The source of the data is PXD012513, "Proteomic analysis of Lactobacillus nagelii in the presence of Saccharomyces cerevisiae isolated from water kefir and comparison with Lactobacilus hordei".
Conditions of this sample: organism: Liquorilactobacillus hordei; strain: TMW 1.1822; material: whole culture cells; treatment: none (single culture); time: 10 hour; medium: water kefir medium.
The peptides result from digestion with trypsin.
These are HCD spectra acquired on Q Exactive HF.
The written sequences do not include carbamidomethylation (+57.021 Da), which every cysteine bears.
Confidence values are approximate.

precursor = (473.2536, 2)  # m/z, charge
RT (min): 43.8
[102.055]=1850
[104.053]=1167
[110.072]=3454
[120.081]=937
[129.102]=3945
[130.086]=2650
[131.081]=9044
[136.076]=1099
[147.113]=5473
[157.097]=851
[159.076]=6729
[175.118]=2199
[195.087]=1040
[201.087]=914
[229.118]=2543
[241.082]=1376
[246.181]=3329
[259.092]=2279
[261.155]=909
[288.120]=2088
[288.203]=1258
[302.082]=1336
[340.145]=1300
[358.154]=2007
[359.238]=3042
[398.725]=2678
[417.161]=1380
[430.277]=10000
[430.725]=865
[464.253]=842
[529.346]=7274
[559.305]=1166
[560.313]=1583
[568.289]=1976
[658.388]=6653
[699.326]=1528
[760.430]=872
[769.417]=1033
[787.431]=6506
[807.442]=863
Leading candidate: SAEEVAALR (near certain, 99%)
Formula: C39H68N12O15; Theoretical neutral mass: 944.4927 Da; Error: -0.1 ppm; Intensity explained: 62%; Source protein: Small ribosomal subunit protein uS5 (rpsE, A0A3Q8CWZ7); Species: Liquorilactobacillus hordei; Observed mass: 944.493 Da
Annotated peaks: [(430.277, "y4"), (131.081, "a2"), (529.346, "y5"), (159.076, "b2"), (658.388, "y6"), (787.431, "y7"), (359.238, "y3"), (229.118, "int EV"), (259.092, "int EE"), (175.118, "y1"), (288.120, "b3"), (102.055, "imm. E"), (417.161, "b4"), (241.082, "int EE-H2O"), (288.203, "y2"), (769.417, "y7-H2O"), (201.087, "int AE"), (464.253, "prec-H2O²⁺")]